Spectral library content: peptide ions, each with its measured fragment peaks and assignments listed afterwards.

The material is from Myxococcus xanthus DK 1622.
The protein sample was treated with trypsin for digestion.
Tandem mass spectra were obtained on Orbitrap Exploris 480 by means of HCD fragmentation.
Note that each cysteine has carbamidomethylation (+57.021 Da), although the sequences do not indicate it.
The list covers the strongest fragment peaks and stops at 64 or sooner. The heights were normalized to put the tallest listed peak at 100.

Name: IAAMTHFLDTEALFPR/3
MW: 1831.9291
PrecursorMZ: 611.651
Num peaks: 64
255.146 3 y2-NH3
258.146 3
272.171 10 y2
277.120 5
288.204 4
295.144 3
304.132 3 int AMT
323.140 4
334.141 7
335.194 4
355.070 15
357.069 14
363.166 4
375.236 23
391.159 4
419.242 16 y3
441.195 4 int AMTH
452.183 6
458.330 3
479.195 5
484.234 3
497.777 3
522.306 37
526.231 8
532.327 13 y4
560.265 3
588.265 6
602.794 5
603.370 19 y5
604.361 5
669.372 62
673.349 10 y11^2
702.351 3
707.386 3
723.879 5 y12^2
724.374 10
732.396 5 y6
766.860 3
767.356 5
772.382 4 b7
789.394 3 y13^2
815.907 4 y14-H2O^2
816.399 8 y14-NH3^2
824.915 21 y14^2
825.415 24 y14^2+i
831.389 5
831.874 4
832.434 27
833.446 29 y7
851.431 3 y15-H2O^2
854.452 6
860.431 23 y15^2
887.410 3
889.458 100
948.474 11 y8
949.491 5
967.528 4
1000.495 14 b9
1018.501 63
1061.568 16 y9
1117.499 3
1208.632 17 y10
1210.648 3
1345.708 3 y11
Assignment confidence: firm